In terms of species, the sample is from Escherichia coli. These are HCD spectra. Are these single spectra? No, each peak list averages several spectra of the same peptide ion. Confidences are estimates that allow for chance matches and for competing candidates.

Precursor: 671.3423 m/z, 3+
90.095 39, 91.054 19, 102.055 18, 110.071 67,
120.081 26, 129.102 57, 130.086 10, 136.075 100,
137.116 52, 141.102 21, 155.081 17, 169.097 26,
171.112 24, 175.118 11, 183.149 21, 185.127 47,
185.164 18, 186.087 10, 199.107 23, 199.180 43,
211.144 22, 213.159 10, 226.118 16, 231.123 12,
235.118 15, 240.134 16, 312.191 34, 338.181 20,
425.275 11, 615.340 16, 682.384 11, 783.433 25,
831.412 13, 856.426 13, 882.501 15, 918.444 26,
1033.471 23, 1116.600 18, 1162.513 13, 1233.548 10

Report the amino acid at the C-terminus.
Arginine, R.

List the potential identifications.
TPLIISGPAEDSSEMYK[Label:13C(6)15N(2)]R[Label:13C(6)15N(4)] [0.99]

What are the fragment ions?
185.127 [y1] | 615.340 [y4] | 831.412 [y6] | 918.444 [y7] | 1033.471 [y8] | 1162.513 [y9] | 1233.548 [y10] | 199.107 [b2] | 312.191 [b3] | 425.275 [b4] | 171.112 [a2] | 226.118 [internal GPA] | 102.055 [immonium E] | 136.075 [immonium Y]

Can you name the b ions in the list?
b2, b3 and b4.

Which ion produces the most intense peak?
Identity of m/z 136.075: immonium Y - the immonium ion of tyrosine.

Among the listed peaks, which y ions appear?
y1, y4, y6, y7, y8, y9 and y10.